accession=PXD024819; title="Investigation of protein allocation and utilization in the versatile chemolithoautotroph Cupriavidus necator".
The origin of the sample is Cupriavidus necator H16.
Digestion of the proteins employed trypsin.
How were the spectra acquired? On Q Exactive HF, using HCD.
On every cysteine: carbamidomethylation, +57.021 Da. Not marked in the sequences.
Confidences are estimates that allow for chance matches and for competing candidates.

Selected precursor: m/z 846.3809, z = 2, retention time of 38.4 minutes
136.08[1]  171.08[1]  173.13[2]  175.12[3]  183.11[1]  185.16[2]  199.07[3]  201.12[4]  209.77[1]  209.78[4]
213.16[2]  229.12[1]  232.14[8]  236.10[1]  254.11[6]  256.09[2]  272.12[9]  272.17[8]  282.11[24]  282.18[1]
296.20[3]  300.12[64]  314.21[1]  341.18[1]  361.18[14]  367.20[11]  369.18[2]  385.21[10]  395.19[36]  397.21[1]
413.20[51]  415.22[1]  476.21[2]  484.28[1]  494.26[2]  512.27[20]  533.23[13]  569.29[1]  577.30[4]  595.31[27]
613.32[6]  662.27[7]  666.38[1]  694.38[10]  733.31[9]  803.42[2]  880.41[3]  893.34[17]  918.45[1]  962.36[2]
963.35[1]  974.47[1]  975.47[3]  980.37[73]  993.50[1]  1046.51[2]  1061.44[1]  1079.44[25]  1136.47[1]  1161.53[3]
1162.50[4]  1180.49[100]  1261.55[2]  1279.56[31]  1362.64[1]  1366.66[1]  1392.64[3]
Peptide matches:
1) (+26)-DGTLVTVSCAEGDEGR 85%
Precursor error: +0.2 ppm
Cleavages seen: 14 of 15
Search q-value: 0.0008
Order not fixed by the main ion series: D1-G2
Annotation: {"175.12": "y1", "232.14": "y2", "361.18": "y3", "476.21": "y4", "533.23": "y5", "662.27": "y6", "733.31": "y7", "893.34": "y8", "980.37": "y9", "1079.44": "y10", "1180.49": "y11", "1279.56": "y12", "1392.64": "y13", "199.07": "b2", "300.12": "b3", "413.20": "b4", "512.27": "b5", "613.32": "b6", "962.36": "y9-H2O", "963.35": "y9-NH3", "1061.44": "y10-H2O", "1261.55": "y12-H2O", "282.11": "b3-H2O", "395.19": "b4-H2O", "494.26": "b5-H2O", "595.31": "b6-H2O", "694.38": "b7-H2O", "171.08": "a2", "272.12": "a3", "385.21": "a4", "484.28": "a5", "173.13": "internal-VT-CO", "183.11": "internal-VT-H2O", "185.16": "internal-LV-CO", "201.12": "internal-VT", "213.16": "internal-LV", "296.20": "internal-TLV-H2O", "314.21": "internal-TLV"}